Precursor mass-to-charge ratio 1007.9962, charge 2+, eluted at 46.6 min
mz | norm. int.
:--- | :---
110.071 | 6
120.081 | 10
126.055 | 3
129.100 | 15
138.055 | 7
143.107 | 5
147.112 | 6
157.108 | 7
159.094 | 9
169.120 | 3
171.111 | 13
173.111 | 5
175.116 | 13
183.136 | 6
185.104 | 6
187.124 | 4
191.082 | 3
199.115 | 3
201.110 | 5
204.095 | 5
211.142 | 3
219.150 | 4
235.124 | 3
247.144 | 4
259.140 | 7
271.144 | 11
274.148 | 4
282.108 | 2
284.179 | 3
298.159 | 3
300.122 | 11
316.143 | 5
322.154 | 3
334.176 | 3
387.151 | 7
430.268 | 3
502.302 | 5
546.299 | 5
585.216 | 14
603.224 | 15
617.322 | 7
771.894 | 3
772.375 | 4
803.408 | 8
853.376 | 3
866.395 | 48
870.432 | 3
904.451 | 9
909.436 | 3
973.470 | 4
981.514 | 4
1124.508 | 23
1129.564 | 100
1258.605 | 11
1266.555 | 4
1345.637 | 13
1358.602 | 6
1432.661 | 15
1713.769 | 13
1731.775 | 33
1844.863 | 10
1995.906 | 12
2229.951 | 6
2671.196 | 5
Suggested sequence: VAIPSDSSEPQTWDEVVR
Assignment confidence: almost certain
Next best: nothing close
Elemental formula: C87H135N23O32; Precursor error: +6.7 ppm; Explained intensity: 57%; Backbone bonds with an ion: 11 of 17; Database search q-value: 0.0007; Neutral mass: 2013.978 Da; Peptide ends: one end was not made by the enzyme; Residues the ladder does not order: V1-A2, P4-D6, P10-Q11, E15-V17
Annotated peaks: 175.116 -> y1, 502.302 -> y4, 617.322 -> y5, 803.408 -> y6, 904.451 -> y7, 1129.564 -> y9, 1258.605 -> y10, 1345.637 -> y11, 1432.661 -> y12, 1731.775 -> y15, 866.395 -> y15²⁺, 1844.863 -> y16, 171.111 -> b2, 157.108 -> y1-H2O, 1713.769 -> y15-H2O, 211.142 -> internal-IP, 387.151 -> internal-PSDS, 603.224 -> internal-PSDSSE, 159.094 -> immonium W

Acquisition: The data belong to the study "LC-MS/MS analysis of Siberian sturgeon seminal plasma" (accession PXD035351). Origin (species): Acipenser baerii. Sample details: material: seminal plasma; treatment: LH-RH injection. Cleavage enzyme: trypsin. Instrument for these spectra: Orbitrap Exploris 480.